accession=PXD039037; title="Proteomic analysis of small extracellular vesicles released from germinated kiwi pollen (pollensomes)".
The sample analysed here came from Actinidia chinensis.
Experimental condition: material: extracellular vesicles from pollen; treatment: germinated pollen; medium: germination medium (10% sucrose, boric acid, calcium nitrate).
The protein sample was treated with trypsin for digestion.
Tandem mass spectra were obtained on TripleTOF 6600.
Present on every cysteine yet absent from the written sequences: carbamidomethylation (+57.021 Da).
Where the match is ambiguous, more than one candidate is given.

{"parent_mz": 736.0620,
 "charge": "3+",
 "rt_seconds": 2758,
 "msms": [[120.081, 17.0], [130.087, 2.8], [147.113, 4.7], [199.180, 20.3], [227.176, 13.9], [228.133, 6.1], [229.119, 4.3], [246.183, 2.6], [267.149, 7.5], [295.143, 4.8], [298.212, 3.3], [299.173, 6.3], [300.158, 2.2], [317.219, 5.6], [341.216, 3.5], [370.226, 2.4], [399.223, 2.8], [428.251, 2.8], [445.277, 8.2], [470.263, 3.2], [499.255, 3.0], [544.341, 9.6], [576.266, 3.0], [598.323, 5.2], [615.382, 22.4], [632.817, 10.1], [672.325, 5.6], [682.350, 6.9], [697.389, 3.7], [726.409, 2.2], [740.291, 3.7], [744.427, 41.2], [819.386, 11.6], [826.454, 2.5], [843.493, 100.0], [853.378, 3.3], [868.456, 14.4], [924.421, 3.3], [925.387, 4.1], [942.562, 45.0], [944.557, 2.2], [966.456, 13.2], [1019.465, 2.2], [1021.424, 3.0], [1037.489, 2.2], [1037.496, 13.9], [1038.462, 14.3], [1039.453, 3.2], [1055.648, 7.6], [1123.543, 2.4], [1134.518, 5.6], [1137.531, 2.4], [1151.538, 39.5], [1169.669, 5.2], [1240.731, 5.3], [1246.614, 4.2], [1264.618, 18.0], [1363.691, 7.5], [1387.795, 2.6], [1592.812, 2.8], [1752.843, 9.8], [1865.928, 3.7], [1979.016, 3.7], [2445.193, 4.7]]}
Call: LIAGDSDFFANLVVEAVQAVK
How sure: almost certain, 99%
Alternative assignments: none
Modifications: none
Precursor error: -1.8 ppm
Intensity explained: 79%
Cleavages seen: 17 of 20
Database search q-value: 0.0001
Neutral mass: 2205.164 Da
Ions assigned:
| m/z | ion |
|---|---|
| 120.081 | immonium F |
| 130.087 | y1-NH3 |
| 147.113 | y1 |
| 199.180 | a2 |
| 227.176 | b2 |
| 228.133 | internal NL |
| 229.119 | internal VE |
| 246.183 | y2 |
| 267.149 | internal FF-CO |
| 295.143 | internal FF |
| 298.212 | b3 |
| 299.173 | internal ANL |
| 300.158 | internal VEA |
| 317.219 | y3 |
| 399.223 | internal VVEA |
| 428.251 | y4-NH3 |
| 445.277 | y4 |
| 470.263 | b5 |
| 544.341 | y5 |
| 615.382 | y6 |
| 672.325 | b7 |
| 726.409 | y7-H2O |
| 744.427 | y7 |
| 819.386 | b8 |
| 843.493 | y8 |
| 942.562 | y9 |
| 966.456 | b9 |
| 1037.496 | b10 |
| 1055.648 | y10 |
| 1123.543 | a11 |
| 1134.518 | b11-NH3 |
| 1151.538 | b11 |
| 1240.731 | y12 |
| 1246.614 | b12-H2O |
| 1264.618 | b12 |
| 1363.691 | b13 |
| 1387.795 | y13 |